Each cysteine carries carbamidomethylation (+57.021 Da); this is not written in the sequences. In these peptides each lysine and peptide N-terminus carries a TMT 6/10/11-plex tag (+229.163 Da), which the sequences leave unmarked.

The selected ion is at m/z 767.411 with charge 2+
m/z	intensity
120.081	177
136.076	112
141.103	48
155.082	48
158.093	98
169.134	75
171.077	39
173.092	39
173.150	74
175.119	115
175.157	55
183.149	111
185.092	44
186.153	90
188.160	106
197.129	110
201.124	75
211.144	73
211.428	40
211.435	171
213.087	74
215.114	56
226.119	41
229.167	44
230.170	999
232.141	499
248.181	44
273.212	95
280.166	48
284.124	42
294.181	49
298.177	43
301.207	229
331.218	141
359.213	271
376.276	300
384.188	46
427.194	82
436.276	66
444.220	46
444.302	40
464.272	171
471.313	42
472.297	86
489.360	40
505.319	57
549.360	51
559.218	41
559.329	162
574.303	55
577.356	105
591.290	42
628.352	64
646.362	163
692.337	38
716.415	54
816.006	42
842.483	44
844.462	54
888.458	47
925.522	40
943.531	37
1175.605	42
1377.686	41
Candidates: {"ELSSPVTFPDGR": "near certain"}
Bond coverage: 9 of 11 | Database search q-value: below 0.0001 | Measured neutral mass: 1532.807 Da
Ions assigned:
175.119	y1
232.141	y2
444.220	y4
591.290	y5
692.337	y6
888.458	y8
1175.605	y11
359.213	b1
472.297	b2
559.329	b3
646.362	b4
842.483	b6
943.531	b7
158.093	y1-17
215.114	y2-17
427.194	y4-17
628.352	b4-18
925.522	b7-18
331.218	a1
444.302	a2
280.166	int. PVT-18
298.177	int. PVT
120.081	Imm-F
230.170	intact tag

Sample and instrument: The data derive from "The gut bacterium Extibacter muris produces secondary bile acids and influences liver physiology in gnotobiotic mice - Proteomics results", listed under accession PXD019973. Sample species: Mus musculus. Sample conditions: material: liver. Proteins were digested with trypsin. The instrument used was Q Exactive HF.